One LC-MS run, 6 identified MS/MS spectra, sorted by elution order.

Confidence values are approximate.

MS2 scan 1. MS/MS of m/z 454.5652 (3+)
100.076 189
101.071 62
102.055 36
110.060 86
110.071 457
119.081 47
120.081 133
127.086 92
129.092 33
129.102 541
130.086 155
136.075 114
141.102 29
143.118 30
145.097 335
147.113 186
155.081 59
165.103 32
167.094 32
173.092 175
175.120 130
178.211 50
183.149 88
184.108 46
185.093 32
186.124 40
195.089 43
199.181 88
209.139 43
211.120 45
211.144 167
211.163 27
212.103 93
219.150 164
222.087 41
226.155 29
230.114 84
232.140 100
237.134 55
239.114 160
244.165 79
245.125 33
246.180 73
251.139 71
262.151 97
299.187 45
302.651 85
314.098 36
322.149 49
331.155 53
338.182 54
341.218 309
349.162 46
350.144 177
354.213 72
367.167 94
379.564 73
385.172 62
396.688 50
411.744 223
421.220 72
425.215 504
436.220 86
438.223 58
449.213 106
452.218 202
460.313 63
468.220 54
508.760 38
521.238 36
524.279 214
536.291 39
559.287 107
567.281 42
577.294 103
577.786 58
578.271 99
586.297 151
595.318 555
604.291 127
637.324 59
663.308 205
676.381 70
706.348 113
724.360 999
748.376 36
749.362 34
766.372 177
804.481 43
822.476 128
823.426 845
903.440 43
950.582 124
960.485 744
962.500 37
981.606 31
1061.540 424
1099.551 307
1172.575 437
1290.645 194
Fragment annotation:
m/z 175.120: y1
m/z 262.151: y2
m/z 425.215: y3
m/z 524.279: y4
m/z 595.318: y5
m/z 724.360: y6
m/z 823.426: y7
m/z 960.485: y8
m/z 1061.540: y9
m/z 1290.645: y11
m/z 173.092: b2
m/z 245.125: y2-NH3
m/z 706.348: y6-H2O
m/z 1172.575: y10-NH3
m/z 586.297: y10-H2O++
m/z 155.081: b2-H2O
m/z 385.172: b4-NH3
m/z 521.238: b5-H2O
m/z 749.362: b7-H2O
m/z 145.097: a2
m/z 209.139: internal-HV-CO
m/z 211.120: internal-TH-CO
m/z 212.103: internal-TQ-H2O
m/z 230.114: internal-TQ
m/z 237.134: internal-HV
m/z 239.114: internal-TH
m/z 338.182: internal-THV
m/z 468.220: internal-TQTH
m/z 101.071: immonium Q
m/z 102.055: immonium E
m/z 110.071: immonium H
m/z 136.075: immonium Y
Call: ATQTHVEAVYSR
Confidence: 99%

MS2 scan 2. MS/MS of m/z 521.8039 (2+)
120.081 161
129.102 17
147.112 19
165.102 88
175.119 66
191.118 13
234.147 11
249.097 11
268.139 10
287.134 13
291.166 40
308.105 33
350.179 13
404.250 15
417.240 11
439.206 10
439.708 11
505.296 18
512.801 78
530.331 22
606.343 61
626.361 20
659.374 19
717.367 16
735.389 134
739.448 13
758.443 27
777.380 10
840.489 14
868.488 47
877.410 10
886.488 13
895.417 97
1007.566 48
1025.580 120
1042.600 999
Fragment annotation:
m/z 175.119: y1
m/z 417.240: y3
m/z 530.331: y4
m/z 659.374: y5
m/z 758.443: y6
m/z 626.361: b5
m/z 739.448: b6
m/z 868.488: b7
m/z 287.134: y2-NH3
m/z 268.139: b2-NH3
m/z 840.489: a7
m/z 512.801: prec-H2O++
m/z 1042.600: prec
Call: QRVELLER
Confidence: 90%

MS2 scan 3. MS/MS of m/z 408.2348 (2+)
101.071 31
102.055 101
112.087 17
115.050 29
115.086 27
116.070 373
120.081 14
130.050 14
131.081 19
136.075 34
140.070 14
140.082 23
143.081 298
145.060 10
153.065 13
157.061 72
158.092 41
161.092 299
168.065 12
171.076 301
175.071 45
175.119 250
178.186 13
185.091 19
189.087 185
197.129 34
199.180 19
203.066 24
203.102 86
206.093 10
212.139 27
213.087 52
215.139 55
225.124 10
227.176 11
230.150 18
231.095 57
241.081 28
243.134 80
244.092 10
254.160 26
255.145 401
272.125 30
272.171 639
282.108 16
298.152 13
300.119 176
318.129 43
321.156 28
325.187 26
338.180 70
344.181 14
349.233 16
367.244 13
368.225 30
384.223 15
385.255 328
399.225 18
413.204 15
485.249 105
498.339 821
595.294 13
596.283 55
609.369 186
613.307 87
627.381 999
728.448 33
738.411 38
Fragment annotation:
m/z 175.119: y1
m/z 272.171: y2
m/z 385.255: y3
m/z 498.339: y4
m/z 627.381: y5
m/z 189.087: b2
m/z 318.129: b3
m/z 158.092: y1-NH3
m/z 254.160: y2-H2O
m/z 255.145: y2-NH3
m/z 367.244: y3-H2O
m/z 368.225: y3-NH3
m/z 609.369: y5-H2O
m/z 171.076: b2-H2O
m/z 300.119: b3-H2O
m/z 413.204: b4-H2O
m/z 161.092: a2
m/z 399.225: prec-H2O++
m/z 199.180: internal-LI-CO
m/z 203.102: internal-TE-CO
m/z 213.087: internal-TE-H2O
m/z 215.139: internal-EL-CO
m/z 225.124: internal-EL-H2O
m/z 227.176: internal-LI
m/z 231.095: internal-TE
m/z 243.134: internal-EL
m/z 344.181: internal-TEL
m/z 102.055: immonium E
m/z 112.087: immonium R-NH3
Call: STELIPR
Confidence: 99%

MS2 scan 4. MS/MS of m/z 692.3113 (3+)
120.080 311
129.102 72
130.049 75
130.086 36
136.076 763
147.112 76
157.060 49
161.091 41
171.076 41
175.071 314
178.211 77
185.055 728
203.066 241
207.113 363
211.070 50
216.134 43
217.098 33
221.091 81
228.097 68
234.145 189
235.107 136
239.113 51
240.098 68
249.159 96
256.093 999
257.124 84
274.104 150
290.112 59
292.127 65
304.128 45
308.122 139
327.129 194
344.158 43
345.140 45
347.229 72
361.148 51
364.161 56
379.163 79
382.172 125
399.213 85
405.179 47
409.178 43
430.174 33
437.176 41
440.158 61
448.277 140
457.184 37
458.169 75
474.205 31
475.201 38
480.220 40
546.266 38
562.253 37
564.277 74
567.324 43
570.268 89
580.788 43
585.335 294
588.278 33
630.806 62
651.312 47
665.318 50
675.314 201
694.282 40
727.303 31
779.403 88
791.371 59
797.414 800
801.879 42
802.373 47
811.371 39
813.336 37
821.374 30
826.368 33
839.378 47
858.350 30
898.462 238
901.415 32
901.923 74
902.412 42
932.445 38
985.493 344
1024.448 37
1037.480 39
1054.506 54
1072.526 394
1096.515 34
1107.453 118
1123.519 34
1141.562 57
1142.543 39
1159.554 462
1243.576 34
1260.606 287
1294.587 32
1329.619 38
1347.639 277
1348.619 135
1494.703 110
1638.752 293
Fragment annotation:
m/z 147.112: y1
m/z 234.145: y2
m/z 347.229: y3
m/z 448.277: y4
m/z 585.335: y5
m/z 797.414: y7
m/z 399.213: y7++
m/z 898.462: y8
m/z 985.493: y9
m/z 1072.526: y10
m/z 1159.554: y11
m/z 1260.606: y12
m/z 630.806: y12++
m/z 1347.639: y13
m/z 1494.703: y14
m/z 791.371: y15++
m/z 1638.752: y16
m/z 901.415: y17++
m/z 203.066: b2
m/z 274.104: b3
m/z 129.102: y1-H2O
m/z 130.086: y1-NH3
m/z 216.134: y2-H2O
m/z 567.324: y5-H2O
m/z 779.403: y7-H2O
m/z 1054.506: y10-H2O
m/z 1243.576: y12-NH3
m/z 1329.619: y13-H2O
m/z 665.318: y13-H2O++
m/z 811.371: y16-NH3++
m/z 185.055: b2-H2O
m/z 256.093: b3-H2O
m/z 175.071: a2
m/z 207.113: internal-AY-CO
m/z 221.091: internal-YG
m/z 235.107: internal-AY
m/z 239.113: internal-HT
m/z 290.112: internal-YGS-H2O
m/z 292.127: internal-AYG
m/z 308.122: internal-YGS
m/z 379.163: internal-SAYG
m/z 564.277: internal-PDHTL
m/z 651.312: internal-PDHTLS
m/z 120.080: immonium F
m/z 136.076: immonium Y
Call: DSAYGSFSTSSSTPDHTLSK
Confidence: 99%

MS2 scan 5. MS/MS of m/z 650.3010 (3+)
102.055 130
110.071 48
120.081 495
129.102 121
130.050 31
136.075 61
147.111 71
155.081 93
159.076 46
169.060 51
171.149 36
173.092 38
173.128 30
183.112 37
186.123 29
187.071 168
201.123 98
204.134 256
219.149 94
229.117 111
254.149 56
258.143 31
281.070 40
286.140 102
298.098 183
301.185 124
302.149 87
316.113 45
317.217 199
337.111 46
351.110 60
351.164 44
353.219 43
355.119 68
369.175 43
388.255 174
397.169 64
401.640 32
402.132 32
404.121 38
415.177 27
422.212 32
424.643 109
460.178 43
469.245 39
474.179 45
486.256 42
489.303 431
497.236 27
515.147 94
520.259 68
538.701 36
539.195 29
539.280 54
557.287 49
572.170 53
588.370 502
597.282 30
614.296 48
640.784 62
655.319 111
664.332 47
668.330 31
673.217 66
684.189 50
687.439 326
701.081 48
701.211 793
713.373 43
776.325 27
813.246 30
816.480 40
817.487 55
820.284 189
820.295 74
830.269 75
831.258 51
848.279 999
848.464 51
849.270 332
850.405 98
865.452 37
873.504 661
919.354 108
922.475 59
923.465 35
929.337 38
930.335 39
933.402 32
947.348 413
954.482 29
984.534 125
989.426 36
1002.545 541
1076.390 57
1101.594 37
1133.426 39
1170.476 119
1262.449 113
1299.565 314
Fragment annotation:
m/z 147.111: y1
m/z 204.134: y2
m/z 317.217: y3
m/z 388.255: y4
m/z 489.303: y5
m/z 588.370: y6
m/z 687.439: y7
m/z 816.480: y8
m/z 873.504: y9
m/z 1002.545: y10
m/z 298.098: b2
m/z 355.119: b3
m/z 515.147: b4
m/z 572.170: b5
m/z 701.211: b6
m/z 351.110: b6++
m/z 848.279: b7
m/z 424.643: b7++
m/z 947.348: b8
m/z 474.179: b8++
m/z 1076.390: b9
m/z 538.701: b9++
m/z 1133.426: b10
m/z 1262.449: b11
m/z 129.102: y1-H2O
m/z 186.123: y2-H2O
m/z 984.534: y10-H2O
m/z 337.111: b3-H2O
m/z 169.060: b3-H2O++
m/z 830.269: b7-H2O
m/z 929.337: b8-H2O
m/z 673.217: a6
m/z 820.284: a7
m/z 919.354: a8
m/z 155.081: internal-TA-H2O
m/z 159.076: internal-GE-CO
m/z 173.092: internal-TA
m/z 173.128: internal-VT-CO
m/z 183.112: internal-VT-H2O
m/z 187.071: internal-GE
m/z 201.123: internal-VT
m/z 229.117: internal-VE
m/z 286.140: internal-VEG
m/z 316.113: internal-EGE
m/z 404.121: internal-GC(cam)GE
m/z 102.055: immonium E
m/z 110.071: immonium H
m/z 120.081: immonium F
m/z 930.335: b8-H2O iso1
Call: C(cam)HGC(cam)GEFVEGEVVTALGK
Confidence: 99%

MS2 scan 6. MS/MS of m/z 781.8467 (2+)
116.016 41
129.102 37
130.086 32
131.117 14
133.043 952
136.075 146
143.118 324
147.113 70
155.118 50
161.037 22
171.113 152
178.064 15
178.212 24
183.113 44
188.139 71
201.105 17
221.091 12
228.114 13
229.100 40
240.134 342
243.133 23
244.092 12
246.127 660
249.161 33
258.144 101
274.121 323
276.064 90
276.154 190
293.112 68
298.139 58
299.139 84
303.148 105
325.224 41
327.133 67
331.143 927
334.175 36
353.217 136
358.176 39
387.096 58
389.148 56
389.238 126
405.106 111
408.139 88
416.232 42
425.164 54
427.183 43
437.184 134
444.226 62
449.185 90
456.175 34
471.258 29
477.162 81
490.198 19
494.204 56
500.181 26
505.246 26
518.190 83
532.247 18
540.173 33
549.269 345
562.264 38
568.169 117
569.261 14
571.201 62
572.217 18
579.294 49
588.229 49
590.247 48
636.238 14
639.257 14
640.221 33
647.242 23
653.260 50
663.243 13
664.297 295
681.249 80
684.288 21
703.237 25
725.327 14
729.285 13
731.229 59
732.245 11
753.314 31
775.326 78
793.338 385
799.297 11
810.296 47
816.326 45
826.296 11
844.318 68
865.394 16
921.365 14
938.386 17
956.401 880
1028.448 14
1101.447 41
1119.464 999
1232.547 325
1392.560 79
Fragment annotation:
m/z 147.113: y1
m/z 276.154: y2
m/z 389.238: y3
m/z 549.269: y4
m/z 664.297: y5
m/z 793.338: y6
m/z 956.401: y7
m/z 1119.464: y8
m/z 1232.547: y9
m/z 171.113: b2
m/z 331.143: b3
m/z 444.226: b4
m/z 129.102: y1-H2O
m/z 130.086: y1-NH3
m/z 258.144: y2-H2O
m/z 532.247: y4-NH3
m/z 775.326: y6-H2O
m/z 938.386: y7-H2O
m/z 1101.447: y8-H2O
m/z 143.118: a2
m/z 303.148: a3
m/z 416.232: a4
m/z 243.133: internal-IE
m/z 246.127: internal-LC(cam)-CO
m/z 274.121: internal-LC(cam)
m/z 276.064: internal-DC(cam)
m/z 293.112: internal-YE
m/z 299.139: internal-YY-CO
m/z 327.133: internal-YY
m/z 387.096: internal-EDC(cam)-H2O
m/z 389.148: internal-DC(cam)I
m/z 405.106: internal-EDC(cam)
m/z 408.139: internal-YED
m/z 437.184: internal-C(cam)LY
m/z 456.175: internal-YYE
m/z 518.190: internal-EDC(cam)I
m/z 568.169: internal-YEDC(cam)
m/z 569.261: internal-LYYE
m/z 571.201: internal-YYED
m/z 133.043: immonium C(cam)
m/z 136.075: immonium Y
Call: GLC(cam)LYYEDC(cam)IEK
Confidence: 99%

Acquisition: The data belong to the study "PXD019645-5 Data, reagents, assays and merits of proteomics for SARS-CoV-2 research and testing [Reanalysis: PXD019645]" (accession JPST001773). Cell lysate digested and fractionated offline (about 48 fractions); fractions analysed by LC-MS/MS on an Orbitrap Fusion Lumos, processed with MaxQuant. Proteins were subjected to digestion with trypsin. Instrument used: Orbitrap Fusion Lumos.